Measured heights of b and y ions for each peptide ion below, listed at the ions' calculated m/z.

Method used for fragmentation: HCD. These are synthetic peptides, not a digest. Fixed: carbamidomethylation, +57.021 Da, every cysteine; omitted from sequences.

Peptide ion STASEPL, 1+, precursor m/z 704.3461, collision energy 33
-----
#1 (132.102, 50) y1
#2 (189.087, 90) b2
#3 (229.155, 1000) y2
#4 (260.124, 40) b3
#5 (347.156, 70) b4
#6 (476.199, 50) b5
-----

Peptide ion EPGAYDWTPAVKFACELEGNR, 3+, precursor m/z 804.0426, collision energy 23
-----
#1 (175.119, 21) y1
#2 (238.117, 64) y4^2
#3 (346.183, 64) y3
#4 (475.226, 43) y4
#5 (588.310, 43) y5
#6 (612.296, 192) y10^2
#7 (661.830, 43) y11^2
#8 (697.348, 21) y12^2
#9 (717.353, 43) y6
#10 (745.875, 724) y13^2
#11 (796.398, 553) y14^2
#12 (877.383, 85) y7
#13 (889.438, 511) y15^2
#14 (946.952, 1000) y16^2
#15 (948.420, 64) y8
#16 (1028.483, 617) y17^2
#17 (1092.513, 106) y19^2
#18 (1095.489, 85) y9
-----

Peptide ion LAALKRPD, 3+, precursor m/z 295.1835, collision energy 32
-----
#1 (185.128, 60) b2
#2 (231.098, 170) y2
#3 (258.150, 30) y4^2
#4 (314.692, 170) y5^2
#5 (350.211, 130) y6^2
#6 (385.730, 50) y7^2
#7 (387.199, 270) y3
#8 (515.294, 1000) y4
#9 (628.378, 570) y5
#10 (699.415, 130) y6
-----

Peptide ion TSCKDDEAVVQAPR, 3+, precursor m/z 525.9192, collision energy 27
-----
#1 (175.119, 60) y1
#2 (189.087, 70) b2
#3 (236.137, 60) y4^2
#4 (272.172, 100) y2
#5 (285.672, 230) y5^2
#6 (335.206, 40) y6^2
#7 (343.209, 340) y3
#8 (354.137, 30) b6^2
#9 (418.658, 80) b7^2
#10 (454.177, 240) b8^2
#11 (471.267, 1000) y4
#12 (477.213, 10) b4
#13 (503.711, 110) b9^2
#14 (570.336, 980) y5
#15 (592.240, 50) b5
#16 (669.404, 230) y6
#17 (694.335, 110) y12^2
#18 (707.266, 50) b6
#19 (737.851, 70) y13^2
#20 (740.441, 70) y7
#21 (836.309, 130) b7
#22 (907.346, 680) b8
#23 (1006.415, 420) b9
#24 (1105.483, 40) b10
-----

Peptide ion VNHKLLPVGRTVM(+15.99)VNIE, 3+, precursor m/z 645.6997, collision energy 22
-----
#1 (148.060, 260) y1
#2 (214.119, 20) b2
#3 (261.145, 230) y2
#4 (353.224, 20) b6^2
#5 (375.187, 40) y3
#6 (451.285, 30) b8^2
#7 (474.256, 10) y4
#8 (592.357, 20) b5
#9 (615.829, 20) y11^2
#10 (621.291, 10) y5
#11 (657.904, 50) b12^2
#12 (705.441, 50) b6
#13 (731.422, 160) b13^2
#14 (780.956, 180) b14^2
#15 (837.977, 1000) b15^2
#16 (894.519, 340) b16^2
-----

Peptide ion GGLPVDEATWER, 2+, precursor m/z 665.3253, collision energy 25
-----
#1 (228.134, 40) b3
#2 (304.162, 10) y2
#3 (325.187, 10) b4
#4 (424.255, 20) b5
#5 (490.241, 20) y3
#6 (551.762, 1000) y9^2
#7 (591.289, 30) y4
#8 (608.304, 40) y10^2
#9 (662.326, 40) y5
#10 (791.368, 30) y6
#11 (906.395, 110) y7
#12 (1005.464, 40) y8
#13 (1102.516, 140) y9
-----

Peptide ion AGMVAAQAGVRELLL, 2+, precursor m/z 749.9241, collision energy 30
-----
#1 (129.066, 10) b2
#2 (132.102, 80) y1
#3 (245.186, 270) y2
#4 (260.106, 740) b3
#5 (359.175, 360) b4
#6 (430.212, 320) b5
#7 (501.249, 200) b6
#8 (506.771, 200) b11^2
#9 (571.293, 320) b12^2
#10 (627.835, 30) b13^2
#11 (629.308, 80) b7
#12 (643.414, 240) y5
#13 (684.377, 40) b14^2
#14 (700.345, 80) b8
#15 (742.482, 90) y6
#16 (757.366, 40) b9
#17 (799.504, 600) y7
#18 (856.435, 40) b10
#19 (870.541, 660) y8
#20 (998.599, 540) y9
#21 (1012.536, 100) b11
#22 (1069.636, 800) y10
#23 (1140.674, 1000) y11
#24 (1239.742, 140) y12
#25 (1254.662, 240) b13
-----

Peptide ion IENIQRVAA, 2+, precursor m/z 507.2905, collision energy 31
-----
#1 (161.092, 80) y2
#2 (243.134, 390) b2
#3 (357.177, 190) b3
#4 (377.714, 130) b6^2
#5 (416.262, 120) y4
#6 (544.320, 390) y5
#7 (657.404, 230) y6
#8 (754.421, 150) b6
#9 (771.447, 1000) y7
#10 (853.489, 50) b7
#11 (900.490, 480) y8
-----

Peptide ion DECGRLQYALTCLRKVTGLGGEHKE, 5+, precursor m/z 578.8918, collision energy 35
-----
#1 (148.060, 1000) y1
#2 (207.111, 188) y3^2
#3 (245.077, 812) b2
#4 (276.155, 438) y2
#5 (309.619, 42) b5^2
#6 (328.654, 188) y6^2
#7 (385.196, 83) y7^2
#8 (405.107, 83) b3
#9 (413.214, 271) y3
#10 (413.706, 42) y8^2
#11 (430.190, 62) b7^2
#12 (464.230, 83) y9^2
#13 (511.722, 62) b8^2
#14 (528.616, 42) y14^3
#15 (542.257, 21) y4
#16 (562.298, 292) y15^3
#17 (599.278, 104) y5
#18 (599.993, 375) y16^3
#19 (618.230, 42) b5
#20 (623.672, 312) y17^3
#21 (655.862, 42) y12^2
#22 (656.300, 479) y6
#23 (678.026, 292) y18^3
#24 (712.404, 83) y13^2
#25 (731.314, 21) b6
#26 (792.420, 146) y14^2
#27 (842.944, 417) y15^2
#28 (899.486, 250) y16^2
#29 (927.453, 83) y9
#30 (935.004, 104) y17^2
#31 (1016.536, 42) y18^2
-----

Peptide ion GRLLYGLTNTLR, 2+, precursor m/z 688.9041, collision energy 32
-----
#1 (175.119, 1000) y1
#2 (214.130, 500) b2
#3 (773.467, 250) b7
#4 (774.447, 1000) y7
#5 (937.510, 1000) y8
#6 (1050.594, 500) y9
#7 (1089.605, 250) b10
#8 (1163.678, 500) y10
#9 (1202.689, 250) b11
-----

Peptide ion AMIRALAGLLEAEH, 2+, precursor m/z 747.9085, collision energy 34
-----
#1 (156.077, 1000) y1
#2 (203.085, 10) b2
#3 (285.119, 110) y2
#4 (316.169, 10) b3
#5 (356.156, 100) y3
#6 (449.271, 30) b9^2
#7 (472.270, 20) b4
#8 (485.199, 40) y4
#9 (505.813, 30) b10^2
#10 (570.334, 20) b11^2
#11 (598.283, 30) y5
#12 (656.391, 30) b6
#13 (727.428, 30) b7
#14 (768.389, 10) y7
#15 (784.450, 80) b8
#16 (839.426, 20) y8
#17 (897.534, 200) b9
#18 (952.510, 10) y9
#19 (1010.618, 90) b10
#20 (1023.547, 10) y10
#21 (1139.661, 210) b11
#22 (1210.698, 100) b12
#23 (1339.740, 330) b13
-----

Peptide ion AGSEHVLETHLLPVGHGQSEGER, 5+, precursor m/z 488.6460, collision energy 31
-----
#1 (129.066, 100) b2
#2 (175.119, 100) y1
#3 (354.505, 10) b10^3
#4 (361.183, 110) y3
#5 (384.851, 50) y11^3
#6 (450.202, 170) y8^2
#7 (460.241, 10) y13^3
#8 (478.713, 190) y9^2
#9 (490.226, 50) y4
#10 (505.927, 70) y14^3
#11 (528.247, 90) y10^2
#12 (531.254, 120) b10^2
#13 (539.609, 100) y15^3
#14 (576.773, 1000) y11^2
#15 (581.268, 30) b6
#16 (582.624, 20) y16^3
#17 (587.796, 40) b11^2
#18 (620.318, 120) y17^3
#19 (633.315, 310) y12^2
#20 (644.338, 20) b12^2
#21 (653.341, 90) y18^3
#22 (689.857, 110) y13^2
#23 (699.027, 40) y19^3
#24 (705.316, 80) y6
#25 (758.387, 30) y14^2
#26 (762.338, 390) y7
#27 (808.911, 10) y15^2
#28 (823.394, 30) b8
#29 (873.432, 10) y16^2
#30 (899.397, 40) y8
#31 (924.442, 30) b9
#32 (929.974, 20) y17^2
#33 (956.418, 130) y9
#34 (1055.486, 30) y10
#35 (1152.539, 60) y11
-----

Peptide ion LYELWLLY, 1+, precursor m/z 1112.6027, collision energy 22
-----
#1 (277.155, 20) b2
#2 (295.165, 20) y2
#3 (406.197, 120) b3
#4 (408.249, 10) y3
#5 (519.281, 160) b4
#6 (594.329, 90) y4
#7 (705.361, 490) b5
#8 (707.413, 30) y5
#9 (818.445, 1000) b6
#10 (931.529, 680) b7
-----